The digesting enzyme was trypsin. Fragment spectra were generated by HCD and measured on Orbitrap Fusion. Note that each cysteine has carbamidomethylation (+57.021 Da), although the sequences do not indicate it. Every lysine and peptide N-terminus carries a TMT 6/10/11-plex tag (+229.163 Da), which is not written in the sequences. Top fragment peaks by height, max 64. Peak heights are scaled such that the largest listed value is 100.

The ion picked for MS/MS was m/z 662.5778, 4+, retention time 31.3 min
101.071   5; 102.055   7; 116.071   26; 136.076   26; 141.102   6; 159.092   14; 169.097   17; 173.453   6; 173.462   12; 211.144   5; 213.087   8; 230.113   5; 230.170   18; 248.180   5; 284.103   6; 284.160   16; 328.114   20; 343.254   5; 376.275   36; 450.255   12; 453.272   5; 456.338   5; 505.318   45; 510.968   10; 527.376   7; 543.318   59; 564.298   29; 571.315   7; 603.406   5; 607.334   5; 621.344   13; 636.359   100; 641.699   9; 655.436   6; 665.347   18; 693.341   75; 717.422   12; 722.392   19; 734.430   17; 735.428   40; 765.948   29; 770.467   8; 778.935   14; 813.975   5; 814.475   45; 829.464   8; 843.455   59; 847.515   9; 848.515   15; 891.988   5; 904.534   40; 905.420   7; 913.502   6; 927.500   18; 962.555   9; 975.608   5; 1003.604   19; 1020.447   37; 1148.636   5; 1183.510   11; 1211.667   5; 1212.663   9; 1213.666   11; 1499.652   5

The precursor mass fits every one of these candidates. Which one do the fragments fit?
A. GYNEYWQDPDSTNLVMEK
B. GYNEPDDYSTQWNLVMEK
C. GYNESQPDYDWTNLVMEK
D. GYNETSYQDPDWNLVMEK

Candidate B, GYNEPDDYSTQWNLVMEK. Matches among the b and y ions: 9 for A, 14 for B, 9 for C and 11 for D.

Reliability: 99%
Peaks accounted for: y3 = 636.359, b4 = 693.341, y2 = 505.318, y4 = 735.428, b7 = 1020.447, y1 = 376.275, b3 = 564.298, imm. Y = 136.076, int. PDD = 328.114, cleaved tag = 230.170, a4 = 665.347, y5 = 848.515, imm. W = 159.092, y4-H2O = 717.422, b2 = 450.255, b8 = 1183.510, y6 = 962.555, int. PD = 213.087, imm. E = 102.055, b6 = 905.420, int. TQ = 230.113, imm. Q = 101.071, y7 = 1148.636, b11 = 1499.652